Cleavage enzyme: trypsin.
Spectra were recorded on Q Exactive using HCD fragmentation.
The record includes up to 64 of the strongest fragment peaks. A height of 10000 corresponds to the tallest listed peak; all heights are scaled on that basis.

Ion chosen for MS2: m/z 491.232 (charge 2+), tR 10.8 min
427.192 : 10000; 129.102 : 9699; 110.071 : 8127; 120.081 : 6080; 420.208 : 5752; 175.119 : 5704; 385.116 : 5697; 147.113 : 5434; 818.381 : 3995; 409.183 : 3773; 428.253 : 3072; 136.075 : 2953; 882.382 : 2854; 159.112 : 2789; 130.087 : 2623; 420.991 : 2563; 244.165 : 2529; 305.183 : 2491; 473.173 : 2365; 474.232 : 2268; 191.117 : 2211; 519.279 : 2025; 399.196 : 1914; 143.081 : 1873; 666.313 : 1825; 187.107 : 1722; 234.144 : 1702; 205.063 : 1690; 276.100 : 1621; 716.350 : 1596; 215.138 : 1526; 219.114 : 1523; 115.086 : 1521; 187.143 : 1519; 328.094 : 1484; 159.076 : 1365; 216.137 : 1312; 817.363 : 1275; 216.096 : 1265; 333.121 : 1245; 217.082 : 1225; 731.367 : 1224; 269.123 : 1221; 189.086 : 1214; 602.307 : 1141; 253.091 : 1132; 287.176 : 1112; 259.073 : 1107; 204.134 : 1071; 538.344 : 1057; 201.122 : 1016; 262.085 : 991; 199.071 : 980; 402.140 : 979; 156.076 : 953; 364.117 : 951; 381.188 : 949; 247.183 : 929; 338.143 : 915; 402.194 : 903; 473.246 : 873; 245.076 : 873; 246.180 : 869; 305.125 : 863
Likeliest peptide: VSEM[Oxidation]VN[Deamidated]ASK
Reliability: 99%
PTMs: oxidation on M4 and deamidation on N6; Formula: C39H68N10O17S; Matched intensity: 29%
Assignments: y1 = 147.113; y2 = 234.144; y3 = 305.183; y4 = 420.208; y5 = 519.279; y6 = 666.313; y8 = 882.382; b2 = 187.107; y1-H2O = 129.102; y1-NH3 = 130.087; y2-H2O = 216.137; y4-H2O = 402.194; a2 = 159.112; internal-SEM[Oxidation] = 364.117